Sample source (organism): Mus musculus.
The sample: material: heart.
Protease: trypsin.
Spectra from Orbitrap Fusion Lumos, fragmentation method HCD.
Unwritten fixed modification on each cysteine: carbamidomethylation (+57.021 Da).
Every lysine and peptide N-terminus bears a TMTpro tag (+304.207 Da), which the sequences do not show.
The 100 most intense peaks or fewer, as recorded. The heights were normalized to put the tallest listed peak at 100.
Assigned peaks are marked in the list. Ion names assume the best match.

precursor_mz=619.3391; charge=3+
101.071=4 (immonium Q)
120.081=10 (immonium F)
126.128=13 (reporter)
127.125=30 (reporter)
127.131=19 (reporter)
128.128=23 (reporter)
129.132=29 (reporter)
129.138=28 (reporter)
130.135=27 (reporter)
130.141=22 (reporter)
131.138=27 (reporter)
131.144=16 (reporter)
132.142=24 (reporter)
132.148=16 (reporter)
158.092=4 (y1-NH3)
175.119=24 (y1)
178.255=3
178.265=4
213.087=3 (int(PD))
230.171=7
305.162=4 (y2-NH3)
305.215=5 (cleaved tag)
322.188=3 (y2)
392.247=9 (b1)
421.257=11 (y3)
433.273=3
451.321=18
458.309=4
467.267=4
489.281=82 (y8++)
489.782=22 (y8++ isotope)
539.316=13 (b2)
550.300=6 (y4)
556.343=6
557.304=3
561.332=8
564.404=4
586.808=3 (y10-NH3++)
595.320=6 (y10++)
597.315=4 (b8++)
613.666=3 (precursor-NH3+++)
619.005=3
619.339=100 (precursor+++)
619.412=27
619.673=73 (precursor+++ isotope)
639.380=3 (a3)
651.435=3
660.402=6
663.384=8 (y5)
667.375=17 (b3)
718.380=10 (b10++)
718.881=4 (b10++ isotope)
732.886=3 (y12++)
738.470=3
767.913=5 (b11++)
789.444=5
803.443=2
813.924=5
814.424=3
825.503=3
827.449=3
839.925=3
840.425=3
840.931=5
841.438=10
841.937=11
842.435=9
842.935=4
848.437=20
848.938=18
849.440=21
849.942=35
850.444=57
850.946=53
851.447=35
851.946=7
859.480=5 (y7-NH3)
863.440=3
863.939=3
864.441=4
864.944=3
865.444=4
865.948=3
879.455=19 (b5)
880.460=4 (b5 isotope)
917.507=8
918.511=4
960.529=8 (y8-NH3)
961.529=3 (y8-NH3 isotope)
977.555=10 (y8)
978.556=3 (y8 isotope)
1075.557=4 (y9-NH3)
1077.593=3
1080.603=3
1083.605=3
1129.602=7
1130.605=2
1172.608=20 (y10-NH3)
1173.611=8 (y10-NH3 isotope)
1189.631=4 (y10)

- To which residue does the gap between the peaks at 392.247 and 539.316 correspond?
  Peak-to-peak difference 147.069; matches phenylalanine (F), residue mass 147.068.

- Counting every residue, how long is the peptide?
  Peptide length = 13 residues.

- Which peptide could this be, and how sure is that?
  - SFQPDTGRIEVFR - very high, 99%

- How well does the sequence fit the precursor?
  The m/z calculates to 619.3377, so the error is +2.3 ppm.

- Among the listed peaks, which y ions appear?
  y1, y2, y3, y4, y5, y8, y10 and y12.